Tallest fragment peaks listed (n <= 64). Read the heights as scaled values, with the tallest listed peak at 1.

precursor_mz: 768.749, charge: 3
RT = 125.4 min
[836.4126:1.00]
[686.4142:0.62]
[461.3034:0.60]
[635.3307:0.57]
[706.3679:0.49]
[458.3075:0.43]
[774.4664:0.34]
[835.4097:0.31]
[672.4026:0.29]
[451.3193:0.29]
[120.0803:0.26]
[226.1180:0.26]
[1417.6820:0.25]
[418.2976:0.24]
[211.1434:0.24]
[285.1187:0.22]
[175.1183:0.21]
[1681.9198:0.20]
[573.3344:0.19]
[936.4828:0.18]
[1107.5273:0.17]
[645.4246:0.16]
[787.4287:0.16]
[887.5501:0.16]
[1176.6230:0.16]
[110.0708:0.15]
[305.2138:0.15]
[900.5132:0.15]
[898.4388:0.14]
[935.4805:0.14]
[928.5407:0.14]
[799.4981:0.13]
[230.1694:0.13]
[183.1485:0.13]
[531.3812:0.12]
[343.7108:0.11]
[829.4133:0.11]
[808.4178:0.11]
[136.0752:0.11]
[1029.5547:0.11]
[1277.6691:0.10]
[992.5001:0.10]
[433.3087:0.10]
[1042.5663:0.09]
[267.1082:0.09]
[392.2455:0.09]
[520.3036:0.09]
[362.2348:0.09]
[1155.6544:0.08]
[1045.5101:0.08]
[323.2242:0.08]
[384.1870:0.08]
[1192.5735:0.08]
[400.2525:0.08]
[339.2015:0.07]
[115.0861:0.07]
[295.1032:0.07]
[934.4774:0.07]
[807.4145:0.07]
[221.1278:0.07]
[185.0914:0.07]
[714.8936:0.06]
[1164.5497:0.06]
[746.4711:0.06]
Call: unknown
Observed mass: 2303.225 Da

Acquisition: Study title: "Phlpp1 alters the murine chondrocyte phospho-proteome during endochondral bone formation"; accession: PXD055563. Organism(s): Mus musculus. The sample: material: chondrocytes; extract: total protein (unenriched); fraction: 03. The digest was prepared with trypsin. The peptides were measured on Orbitrap Fusion Lumos.